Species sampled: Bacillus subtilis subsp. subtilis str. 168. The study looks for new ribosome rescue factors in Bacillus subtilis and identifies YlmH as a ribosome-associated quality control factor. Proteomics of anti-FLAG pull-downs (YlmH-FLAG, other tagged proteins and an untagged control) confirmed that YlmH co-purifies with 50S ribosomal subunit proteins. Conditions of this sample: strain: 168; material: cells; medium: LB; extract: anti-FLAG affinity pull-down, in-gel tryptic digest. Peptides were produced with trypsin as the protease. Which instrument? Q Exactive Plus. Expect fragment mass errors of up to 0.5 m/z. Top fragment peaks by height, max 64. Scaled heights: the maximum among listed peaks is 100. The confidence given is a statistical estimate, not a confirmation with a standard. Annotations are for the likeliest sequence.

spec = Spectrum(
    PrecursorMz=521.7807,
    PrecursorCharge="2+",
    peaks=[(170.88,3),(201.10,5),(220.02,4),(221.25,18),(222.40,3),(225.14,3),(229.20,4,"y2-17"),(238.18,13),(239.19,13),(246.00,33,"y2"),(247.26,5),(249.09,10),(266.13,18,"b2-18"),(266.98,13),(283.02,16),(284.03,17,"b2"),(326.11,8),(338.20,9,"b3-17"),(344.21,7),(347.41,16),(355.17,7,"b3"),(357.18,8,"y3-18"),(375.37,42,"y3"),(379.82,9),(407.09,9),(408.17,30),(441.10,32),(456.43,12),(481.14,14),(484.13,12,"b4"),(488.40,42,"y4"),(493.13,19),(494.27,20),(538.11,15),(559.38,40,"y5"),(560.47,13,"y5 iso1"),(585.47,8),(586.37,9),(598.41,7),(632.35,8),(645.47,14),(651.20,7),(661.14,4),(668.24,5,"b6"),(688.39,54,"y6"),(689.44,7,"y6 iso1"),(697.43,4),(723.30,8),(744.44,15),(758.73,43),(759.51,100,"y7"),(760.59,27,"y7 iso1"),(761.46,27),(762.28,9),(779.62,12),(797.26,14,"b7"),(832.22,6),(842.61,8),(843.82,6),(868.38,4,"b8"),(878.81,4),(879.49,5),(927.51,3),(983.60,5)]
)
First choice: [+42.0106]-QIAEALEAR 75%